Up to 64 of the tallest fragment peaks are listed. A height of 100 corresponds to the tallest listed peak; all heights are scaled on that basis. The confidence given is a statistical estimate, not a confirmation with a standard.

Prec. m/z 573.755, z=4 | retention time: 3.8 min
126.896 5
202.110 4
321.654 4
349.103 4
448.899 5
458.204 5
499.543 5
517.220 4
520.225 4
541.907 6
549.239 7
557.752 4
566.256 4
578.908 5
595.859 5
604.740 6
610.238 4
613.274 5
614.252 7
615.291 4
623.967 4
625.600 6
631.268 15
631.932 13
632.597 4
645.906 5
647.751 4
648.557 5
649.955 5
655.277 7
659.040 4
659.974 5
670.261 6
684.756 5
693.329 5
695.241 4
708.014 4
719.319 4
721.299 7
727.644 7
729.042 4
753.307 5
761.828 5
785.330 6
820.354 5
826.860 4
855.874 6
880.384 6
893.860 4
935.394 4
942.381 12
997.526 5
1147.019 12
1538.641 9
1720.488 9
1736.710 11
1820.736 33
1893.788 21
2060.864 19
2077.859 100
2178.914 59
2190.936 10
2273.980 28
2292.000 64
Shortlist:
1. LTWASHEKMHEGDEGPGHHH: 70%
Matched peaks: y11 2+ = 604.740 | y17 3+ = 631.268 | y12 2+ = 670.261 | b13 2+ = 761.828 | y9 = 942.381 | y16 = 1820.736 | y18-NH3 = 2060.864 | y18 = 2077.859 | y19 = 2178.914 | precursor = 2292.000

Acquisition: The material is from Homo sapiens. Peptides were produced with trypsin as the protease. Spectra from timsTOF Pro, fragmentation method CID.